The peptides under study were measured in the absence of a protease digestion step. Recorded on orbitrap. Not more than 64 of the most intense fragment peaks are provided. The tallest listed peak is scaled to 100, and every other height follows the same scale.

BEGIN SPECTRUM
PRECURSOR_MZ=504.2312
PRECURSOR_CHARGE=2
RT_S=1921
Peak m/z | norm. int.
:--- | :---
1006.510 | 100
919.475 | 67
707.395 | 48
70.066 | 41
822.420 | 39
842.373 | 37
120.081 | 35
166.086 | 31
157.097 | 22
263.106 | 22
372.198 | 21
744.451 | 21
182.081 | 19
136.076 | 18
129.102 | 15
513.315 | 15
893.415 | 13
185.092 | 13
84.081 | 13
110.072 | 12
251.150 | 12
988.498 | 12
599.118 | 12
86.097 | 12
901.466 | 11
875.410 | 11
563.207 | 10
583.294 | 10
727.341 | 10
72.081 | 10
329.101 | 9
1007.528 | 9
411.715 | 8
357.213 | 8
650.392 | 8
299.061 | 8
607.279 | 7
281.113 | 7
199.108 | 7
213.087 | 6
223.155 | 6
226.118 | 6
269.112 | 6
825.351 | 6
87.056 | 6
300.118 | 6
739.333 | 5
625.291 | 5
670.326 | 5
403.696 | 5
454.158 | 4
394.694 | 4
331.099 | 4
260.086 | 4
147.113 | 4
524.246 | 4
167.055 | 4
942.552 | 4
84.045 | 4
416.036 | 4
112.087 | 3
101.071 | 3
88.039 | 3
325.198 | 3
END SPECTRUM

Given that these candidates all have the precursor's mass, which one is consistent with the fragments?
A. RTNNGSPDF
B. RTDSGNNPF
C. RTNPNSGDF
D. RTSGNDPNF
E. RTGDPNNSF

The answer is RTNPNSGDF, option C. Matched fragment ions of the b and y series: 5 for A, 2 for B, 7 for C, 2 for D and 2 for E.

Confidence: 0.99
What each peak is:
- imm P, 70.066
- imm N, 87.056
- imm D, 88.039
- imm R-NH3, 112.087
- imm F, 120.081
- y1, 166.086
- int. SGD, 260.086
- y2-H2O, 263.106
- y2, 281.113
- b3, 372.198
- b5, 583.294
- b6, 670.326
- b7, 727.341
- b8-NH3, 825.351
- b8, 842.373